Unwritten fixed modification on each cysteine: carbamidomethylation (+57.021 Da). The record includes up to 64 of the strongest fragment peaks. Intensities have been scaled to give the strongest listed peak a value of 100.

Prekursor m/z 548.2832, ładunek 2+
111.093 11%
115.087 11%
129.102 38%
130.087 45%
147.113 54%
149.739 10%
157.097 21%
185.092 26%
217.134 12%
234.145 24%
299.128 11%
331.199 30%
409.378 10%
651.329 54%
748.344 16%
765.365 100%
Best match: RFFAENPSK
Confidence: secure
Monoisotopic mass: 1094.5509 Da
Cleavages seen: 4 of 8
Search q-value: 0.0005
Source protein: Fructose-1,6-bisphosphate aldolase (fba, Q0KE54)
Residues: 290-298
Species: Cupriavidus necator
Measured neutral mass: 1094.552 Da
Residues whose order the peaks leave open: R1-E5
Peaks accounted for: 765.365 -> b_6; 147.113 -> y_1; 651.329 -> b_5; 130.087 -> y_1-NH3; 129.102 -> y_1-H2O; 331.199 -> y_3; 185.092 -> int(PS); 234.145 -> y_2; 157.097 -> int(PS-CO); 748.344 -> b_6-NH3

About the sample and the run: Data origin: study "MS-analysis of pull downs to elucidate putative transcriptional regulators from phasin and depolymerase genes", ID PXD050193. The origin of the sample is Cupriavidus necator H16. Experimental condition: strain: Re2058/pCB113 (derived from H16); material: promoter pull-down eluate from crude protein extract; medium: mineral salts medium with canola oil and urea; treatment: promoter DNA pull-down. Peptides were produced with trypsin as the protease. The instrument used was Q Exactive HF. Fragment m/z values are singly charged equivalents where a charge could be assigned, and as recorded otherwise.